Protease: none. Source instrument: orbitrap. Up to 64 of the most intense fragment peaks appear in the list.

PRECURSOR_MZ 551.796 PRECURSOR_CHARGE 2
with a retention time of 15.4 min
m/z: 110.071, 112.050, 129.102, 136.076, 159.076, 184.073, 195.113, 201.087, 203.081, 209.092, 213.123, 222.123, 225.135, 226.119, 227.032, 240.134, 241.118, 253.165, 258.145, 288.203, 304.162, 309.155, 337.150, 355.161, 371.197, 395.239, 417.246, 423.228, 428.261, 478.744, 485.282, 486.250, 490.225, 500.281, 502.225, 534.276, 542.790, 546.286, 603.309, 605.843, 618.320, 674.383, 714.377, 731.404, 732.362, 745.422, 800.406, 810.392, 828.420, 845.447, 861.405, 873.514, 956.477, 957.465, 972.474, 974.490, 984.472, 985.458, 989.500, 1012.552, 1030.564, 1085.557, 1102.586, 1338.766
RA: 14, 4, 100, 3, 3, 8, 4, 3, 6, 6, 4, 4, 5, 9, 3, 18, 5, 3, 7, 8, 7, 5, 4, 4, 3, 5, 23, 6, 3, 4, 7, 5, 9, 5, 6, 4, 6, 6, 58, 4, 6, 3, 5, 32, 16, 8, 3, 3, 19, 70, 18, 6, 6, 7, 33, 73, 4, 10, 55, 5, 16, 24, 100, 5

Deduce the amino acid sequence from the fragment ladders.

The precursor at m/z 551.796, charge 2+, has a neutral mass of 1101.577 Da.

y ladder, read from the C-terminal end, beginning with water plus a proton (19.018):
y2 288.203: +269.185 = a gap, perhaps L/I + R
y3 417.246: +129.043 = E
y4 546.286: +129.040 = E
y5 603.309: +57.023 = G
y6 731.404: +128.095 = K
y7 845.447: +114.043 = N
y8 974.490: +129.043 = E
Mass difference, last y ion to MH+: 128.09 = K

b ladder (N-terminus first), start = proton (1.007):
b2 258.145: +257.138 = a gap, perhaps E + K, or R + T
b4 500.281: +242.136 = a gap, perhaps E + L/I, or K + N

That gives KENKGEE[gap 269.185]; these steps do not settle the rest.

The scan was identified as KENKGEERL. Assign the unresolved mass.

Gap 269.185 -> RL (269.185)
Whole peptide: calculated 1101.578 Da, measured 1101.577.

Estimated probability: 0.99
Peak labels: b2-H2O = 240.134; b2-NH3 = 241.118; b2 = 258.145; y2 = 288.203; b3-NH3 = 355.161; y3 = 417.246; y7^2 = 423.228; y8-H2O^2 = 478.744; b8^2 = 486.250; b4 = 500.281; p-H2O^2 = 542.790; y4 = 546.286; y5 = 603.309; y6-NH3 = 714.377; y6 = 731.404; y7-NH3 = 828.420; y7 = 845.447; y8-H2O = 956.477; y8-NH3 = 957.465; y8 = 974.490; p = 1102.586